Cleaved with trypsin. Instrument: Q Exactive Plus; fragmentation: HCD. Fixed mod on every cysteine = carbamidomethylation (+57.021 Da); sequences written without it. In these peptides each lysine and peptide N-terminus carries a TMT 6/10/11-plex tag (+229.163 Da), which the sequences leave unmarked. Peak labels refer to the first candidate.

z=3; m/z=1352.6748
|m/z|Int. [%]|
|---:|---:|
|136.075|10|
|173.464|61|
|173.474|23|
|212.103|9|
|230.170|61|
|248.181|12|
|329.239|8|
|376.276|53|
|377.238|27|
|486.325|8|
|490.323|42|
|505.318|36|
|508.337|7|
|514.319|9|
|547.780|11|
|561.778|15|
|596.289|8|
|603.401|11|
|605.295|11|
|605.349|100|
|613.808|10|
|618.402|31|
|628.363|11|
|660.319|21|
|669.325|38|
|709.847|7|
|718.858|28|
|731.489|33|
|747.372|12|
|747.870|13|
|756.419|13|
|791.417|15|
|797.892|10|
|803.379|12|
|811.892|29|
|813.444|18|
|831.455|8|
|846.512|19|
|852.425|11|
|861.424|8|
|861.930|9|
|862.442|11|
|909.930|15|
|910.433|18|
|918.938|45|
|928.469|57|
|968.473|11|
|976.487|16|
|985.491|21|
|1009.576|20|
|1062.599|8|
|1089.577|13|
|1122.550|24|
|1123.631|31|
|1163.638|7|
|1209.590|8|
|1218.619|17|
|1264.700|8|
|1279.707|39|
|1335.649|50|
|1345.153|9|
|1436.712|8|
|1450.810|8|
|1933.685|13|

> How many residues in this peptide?
Its length is 35 residues.

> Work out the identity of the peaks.
376.276 -> y1; 505.318 -> y2; 618.402 -> y3; 731.489 -> y4; 846.512 -> y5; 1009.576 -> y6; 1123.631 -> y7; 1279.707 -> y9; 329.239 -> b1; 514.319 -> b3; 628.363 -> b4; 756.419 -> b5; 813.444 -> b6; 928.469 -> b7; 985.491 -> b8; 1122.550 -> b9; 561.778 -> b9^2+; 1209.590 -> b10; 605.295 -> b10^2+; 669.325 -> b11^2+; 1436.712 -> b12; 718.858 -> b12^2+; 747.372 -> b13^2+; 811.892 -> b14^2+; 861.424 -> b15^2+; 918.938 -> b16^2+; 968.473 -> b17^2+; 596.289 -> b10-18^2+; 660.319 -> b11-18^2+; 709.847 -> b12-18^2+; 803.379 -> b14-17^2+; 852.425 -> b15-18^2+; 909.930 -> b16-18^2+; 910.433 -> b16-17^2+; 486.325 -> a3; 212.103 -> internal-PN; 136.075 -> Imm-Y; 230.170 -> intact tag; 747.870 -> b13^2+ isotope; 861.930 -> b15^2+ isotope

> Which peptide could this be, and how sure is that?
VGQNQGN(deam)GHSQVGEVDVTNTGPNSGIGVNYDIIEK
Posterior probability: 0.99
Runners-up: none

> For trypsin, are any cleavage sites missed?
None were missed.

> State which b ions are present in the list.
b1, b3, b4, b5, b6, b7, b8, b9, b10, b11, b12, b13, b14, b15, b16 and b17.